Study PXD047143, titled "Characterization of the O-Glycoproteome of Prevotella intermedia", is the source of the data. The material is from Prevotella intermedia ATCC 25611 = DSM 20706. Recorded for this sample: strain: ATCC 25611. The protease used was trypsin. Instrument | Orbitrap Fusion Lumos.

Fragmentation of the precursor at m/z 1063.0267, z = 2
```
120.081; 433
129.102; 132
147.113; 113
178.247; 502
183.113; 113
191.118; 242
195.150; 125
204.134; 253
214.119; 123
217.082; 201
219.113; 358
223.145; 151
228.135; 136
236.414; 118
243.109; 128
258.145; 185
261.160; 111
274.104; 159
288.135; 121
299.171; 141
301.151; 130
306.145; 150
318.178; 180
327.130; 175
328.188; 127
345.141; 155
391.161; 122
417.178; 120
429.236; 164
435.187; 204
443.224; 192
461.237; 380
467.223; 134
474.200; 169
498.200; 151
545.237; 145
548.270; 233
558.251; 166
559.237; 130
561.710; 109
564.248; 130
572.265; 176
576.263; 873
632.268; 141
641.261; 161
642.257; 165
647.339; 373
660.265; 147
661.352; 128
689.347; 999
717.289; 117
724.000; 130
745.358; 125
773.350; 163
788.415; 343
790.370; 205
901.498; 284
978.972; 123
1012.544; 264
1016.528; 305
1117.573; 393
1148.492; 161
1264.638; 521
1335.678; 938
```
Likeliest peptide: FASEGANIAFTDLVIDE(me)NGK (90%)
Modified residues: methylation on E17
Chemical formula: C94H145N23O33
Theoretical neutral mass: 2124.0375 Da
Precursor error: +0.6 ppm
Matched intensity: 69%
Cleavages seen: 15 of 19
From protein: 3-oxoacyl-[acyl-carrier-protein] reductase (fabG, A0A2M8M3H7)
Position in protein: 26-45
Species: Prevotella intermedia
Neutral mass: 2124.039 Da
Order taken from the database: F1-A2, G5-I8
Peaks accounted for: 147.113: y1, 204.134: y2, 318.178: y3, 461.237: y4, 576.263: y5, 689.347: y6, 788.415: y7, 901.498: y8, 1016.528: y9, 1117.573: y10, 1264.638: y11, 1335.678: y12, 219.113: b2, 306.145: b3, 435.187: b4, 790.370: b8, 129.102: y1-H2O, 301.151: y3-NH3, 443.224: y4-H2O, 558.251: y5-H2O, 559.237: y5-NH3, 288.135: b3-H2O, 417.178: b4-H2O, 474.200: b5-H2O, 545.237: b6-H2O, 660.265: b7-NH3, 773.350: b8-NH3, 191.118: a2, 217.082: internal-SE, 228.135: internal-NI, 243.109: internal-GAN, 274.104: internal-SEG, 299.171: internal-ANI, 328.188: internal-DLV, 345.141: internal-ASEG, 429.236: internal-TDLV, 120.081: immonium F